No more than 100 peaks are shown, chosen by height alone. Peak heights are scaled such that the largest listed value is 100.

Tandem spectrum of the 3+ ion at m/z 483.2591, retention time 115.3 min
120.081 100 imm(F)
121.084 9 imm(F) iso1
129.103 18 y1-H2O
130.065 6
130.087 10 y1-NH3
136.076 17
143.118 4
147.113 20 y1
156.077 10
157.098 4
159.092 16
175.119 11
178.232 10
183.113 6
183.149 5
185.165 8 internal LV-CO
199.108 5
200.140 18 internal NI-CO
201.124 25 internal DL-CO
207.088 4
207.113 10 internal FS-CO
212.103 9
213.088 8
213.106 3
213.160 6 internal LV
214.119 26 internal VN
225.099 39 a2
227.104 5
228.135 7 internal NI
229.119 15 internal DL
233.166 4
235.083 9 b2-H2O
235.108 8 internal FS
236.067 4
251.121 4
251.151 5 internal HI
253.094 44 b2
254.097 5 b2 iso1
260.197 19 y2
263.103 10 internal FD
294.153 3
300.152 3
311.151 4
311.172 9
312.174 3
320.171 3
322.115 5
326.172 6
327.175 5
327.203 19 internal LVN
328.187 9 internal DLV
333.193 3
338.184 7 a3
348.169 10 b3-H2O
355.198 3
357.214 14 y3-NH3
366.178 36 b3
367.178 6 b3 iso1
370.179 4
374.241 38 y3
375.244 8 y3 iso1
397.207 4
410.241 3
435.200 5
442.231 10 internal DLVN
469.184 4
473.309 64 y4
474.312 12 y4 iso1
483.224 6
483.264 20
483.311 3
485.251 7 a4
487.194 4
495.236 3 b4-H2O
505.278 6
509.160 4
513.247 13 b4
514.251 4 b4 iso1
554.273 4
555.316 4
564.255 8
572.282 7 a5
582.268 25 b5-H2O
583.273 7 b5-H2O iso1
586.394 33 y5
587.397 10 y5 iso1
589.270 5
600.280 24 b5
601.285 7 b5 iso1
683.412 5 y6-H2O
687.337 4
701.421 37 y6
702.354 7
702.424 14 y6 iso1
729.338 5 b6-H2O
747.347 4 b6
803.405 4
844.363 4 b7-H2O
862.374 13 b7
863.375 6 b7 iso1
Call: DHIFSFDLVNIK, probability 0.99
Molecular formula: C68H102N16O19 | Theoretical neutral mass: 1446.7507 Da | Matched intensity: 76% | Bonds covered: 10 of 11 | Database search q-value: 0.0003 | Source protein: Semaphorin-3A (SEMA3A, Q14563) | Residues: 75-86 | Precursor neutral mass: 1446.755 Da | Order not fixed by the main ion series: D1-H2

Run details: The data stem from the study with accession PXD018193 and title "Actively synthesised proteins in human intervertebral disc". Taxonomy: Homo sapiens. The study examines newly synthesised proteins in human intervertebral disc tissue to compare young (scoliosis surgery) and aged degenerated discs. Nucleus pulposus and annulus fibrosus explants were cultured ex vivo with heavy arginine and lysine so that only newly made proteins carry the label. Sample details: material: nucleus pulposus; treatment: ex vivo explant culture with heavy arginine and lysine in hypoxia (1% oxygen); time: 7 days; medium: arginine- and lysine-free alpha-MEM with 10% dialysed FBS, Arg6 and Lys4. Proteins were proteolysed with trypsin. Instrument: Orbitrap Fusion Lumos, HCD.